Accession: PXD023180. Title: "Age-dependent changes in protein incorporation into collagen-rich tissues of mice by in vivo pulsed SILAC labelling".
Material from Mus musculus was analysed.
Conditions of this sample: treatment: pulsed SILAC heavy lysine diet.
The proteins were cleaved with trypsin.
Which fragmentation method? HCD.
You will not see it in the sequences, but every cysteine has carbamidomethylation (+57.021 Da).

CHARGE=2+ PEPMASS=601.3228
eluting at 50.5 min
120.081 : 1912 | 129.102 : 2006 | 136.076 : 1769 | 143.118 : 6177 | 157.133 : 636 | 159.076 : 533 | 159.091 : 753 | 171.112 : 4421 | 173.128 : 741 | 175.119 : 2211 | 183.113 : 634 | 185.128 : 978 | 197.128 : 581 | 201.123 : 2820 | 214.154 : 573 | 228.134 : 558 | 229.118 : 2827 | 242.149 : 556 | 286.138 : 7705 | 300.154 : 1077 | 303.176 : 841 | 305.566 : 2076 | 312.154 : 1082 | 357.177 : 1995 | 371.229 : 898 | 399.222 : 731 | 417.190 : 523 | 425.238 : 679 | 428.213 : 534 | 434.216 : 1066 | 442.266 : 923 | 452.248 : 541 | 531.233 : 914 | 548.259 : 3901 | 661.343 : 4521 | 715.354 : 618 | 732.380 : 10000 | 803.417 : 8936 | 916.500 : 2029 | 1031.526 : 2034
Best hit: GLDLAALNMQR
Match probability: 99%
Mods: none
Molecular formula: C50H88N16O16S
Calculated mass: 1200.6285 Da
Precursor error: +2.1 ppm
Explained intensity: 79%
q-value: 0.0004
From protein: Eosinophil peroxidase (Epx, P49290)
Observed mass: 1200.631 Da
Cleavage: one end was not made by the enzyme
Peak assignments:
* 175.119 = y1
* 303.176 = y2
* 434.216 = y3
* 548.259 = y4
* 661.343 = y5
* 732.380 = y6
* 803.417 = y7
* 916.500 = y8
* 1031.526 = y9
* 171.112 = b2
* 286.138 = b3
* 399.222 = b4
* 417.190 = y3-NH3
* 531.233 = y4-NH3
* 715.354 = y6-NH3
* 452.248 = b5-H2O
* 143.118 = a2
* 371.229 = a4
* 157.133 = LA-CO internal
* 185.128 = LA internal
* 201.123 = LD-CO internal
* 228.134 = LN internal
* 229.118 = LD internal
* 300.154 = DLA internal